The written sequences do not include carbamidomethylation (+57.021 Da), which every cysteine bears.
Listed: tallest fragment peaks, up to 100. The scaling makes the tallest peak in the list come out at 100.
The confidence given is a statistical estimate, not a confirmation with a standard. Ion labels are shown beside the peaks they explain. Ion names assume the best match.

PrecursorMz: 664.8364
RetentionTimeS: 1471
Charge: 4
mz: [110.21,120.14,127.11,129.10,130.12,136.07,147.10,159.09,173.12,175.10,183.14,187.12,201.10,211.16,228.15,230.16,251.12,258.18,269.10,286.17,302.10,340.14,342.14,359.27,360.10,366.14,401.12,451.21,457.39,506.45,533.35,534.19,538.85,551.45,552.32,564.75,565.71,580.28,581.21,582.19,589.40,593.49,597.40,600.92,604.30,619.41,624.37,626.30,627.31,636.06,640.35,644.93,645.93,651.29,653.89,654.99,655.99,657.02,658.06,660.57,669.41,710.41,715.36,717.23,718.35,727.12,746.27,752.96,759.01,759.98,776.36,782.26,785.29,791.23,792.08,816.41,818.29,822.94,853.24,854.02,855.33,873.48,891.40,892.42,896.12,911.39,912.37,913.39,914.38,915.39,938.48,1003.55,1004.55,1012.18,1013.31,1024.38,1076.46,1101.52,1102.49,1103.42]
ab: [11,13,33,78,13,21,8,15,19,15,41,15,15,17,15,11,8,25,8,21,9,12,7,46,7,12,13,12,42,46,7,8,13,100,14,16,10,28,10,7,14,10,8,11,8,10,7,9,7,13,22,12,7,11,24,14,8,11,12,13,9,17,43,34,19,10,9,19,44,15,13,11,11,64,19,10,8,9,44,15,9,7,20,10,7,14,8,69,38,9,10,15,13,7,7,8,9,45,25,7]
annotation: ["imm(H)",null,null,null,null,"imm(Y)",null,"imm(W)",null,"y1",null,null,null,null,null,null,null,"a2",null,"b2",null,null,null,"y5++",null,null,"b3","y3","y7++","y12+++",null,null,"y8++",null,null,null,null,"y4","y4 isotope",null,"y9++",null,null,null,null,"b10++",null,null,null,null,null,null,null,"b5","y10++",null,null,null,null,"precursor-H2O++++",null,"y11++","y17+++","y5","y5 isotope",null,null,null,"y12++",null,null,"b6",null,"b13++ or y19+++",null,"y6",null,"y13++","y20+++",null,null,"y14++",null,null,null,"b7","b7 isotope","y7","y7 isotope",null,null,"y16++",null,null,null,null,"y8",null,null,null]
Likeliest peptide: VWDLHMETKPIETYPVHEYLR (99%)
Chemical formula: C123H182N30O34S
Precursor mass error: +0.4 ppm
Share of listed intensity explained: 47%
Cleavages seen: 19 of 20
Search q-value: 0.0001
Neutral mass: 2655.316 Da
Stretches of unproven order: Y19-L20

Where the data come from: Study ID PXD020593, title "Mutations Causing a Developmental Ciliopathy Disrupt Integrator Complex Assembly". Species listed for the study: Drosophila melanogaster and Homo sapiens. Protease for the digest: trypsin. The instrument in this experiment was Orbitrap Fusion. Expect fragment mass errors of up to 0.5 m/z.